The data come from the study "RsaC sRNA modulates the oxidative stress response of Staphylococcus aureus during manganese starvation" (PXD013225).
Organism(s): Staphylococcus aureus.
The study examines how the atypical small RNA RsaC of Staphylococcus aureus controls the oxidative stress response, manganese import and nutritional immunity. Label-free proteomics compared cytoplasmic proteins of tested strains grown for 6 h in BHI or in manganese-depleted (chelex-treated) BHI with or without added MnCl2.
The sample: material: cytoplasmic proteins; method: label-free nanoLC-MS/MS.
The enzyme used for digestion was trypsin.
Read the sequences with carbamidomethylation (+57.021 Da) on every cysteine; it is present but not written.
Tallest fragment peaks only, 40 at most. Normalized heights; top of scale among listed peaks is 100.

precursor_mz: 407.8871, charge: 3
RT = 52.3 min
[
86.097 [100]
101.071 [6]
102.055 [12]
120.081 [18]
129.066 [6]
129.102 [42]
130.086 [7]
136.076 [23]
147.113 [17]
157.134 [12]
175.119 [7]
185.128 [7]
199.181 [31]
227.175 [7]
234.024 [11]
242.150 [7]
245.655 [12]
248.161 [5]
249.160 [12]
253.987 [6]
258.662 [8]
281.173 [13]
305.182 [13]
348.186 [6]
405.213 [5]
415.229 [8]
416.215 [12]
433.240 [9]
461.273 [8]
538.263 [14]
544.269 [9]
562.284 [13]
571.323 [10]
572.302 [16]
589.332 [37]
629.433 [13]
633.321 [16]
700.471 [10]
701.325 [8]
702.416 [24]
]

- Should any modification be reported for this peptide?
  Modifications to report: none.

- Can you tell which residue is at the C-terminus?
  It is lysine (K).

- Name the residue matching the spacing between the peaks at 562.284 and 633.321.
  The spacing of 71.037 matches alanine (A), whose residue mass is 71.037.

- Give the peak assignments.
  m/z 86.10: imm L/I
m/z 101.07: imm Q
m/z 102.06: imm E
m/z 120.08: imm F
m/z 129.10: y1-H2O
m/z 130.09: y1-NH3
m/z 147.11: y1
m/z 157.13: int(IA-CO)
m/z 185.13: int(IA)
m/z 248.16: y2
m/z 305.18: y3
m/z 405.21: b3
m/z 415.23: y4-H2O
m/z 416.22: y4-NH3
m/z 433.24: y4
m/z 544.27: y5-H2O
m/z 562.28: y5
m/z 571.32: b5-H2O
m/z 589.33: b5
m/z 633.32: y6

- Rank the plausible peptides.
  FKEIAAEQGTK (confidence 99%)

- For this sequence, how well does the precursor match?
  By calculation the m/z is 407.8873, which means an error of -0.5 ppm.

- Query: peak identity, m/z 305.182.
  mz=305.182; ion=y3; description=the last 3 residues (GTK), charge 1+

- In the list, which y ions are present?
  y1, y2, y3, y4, y5 and y6.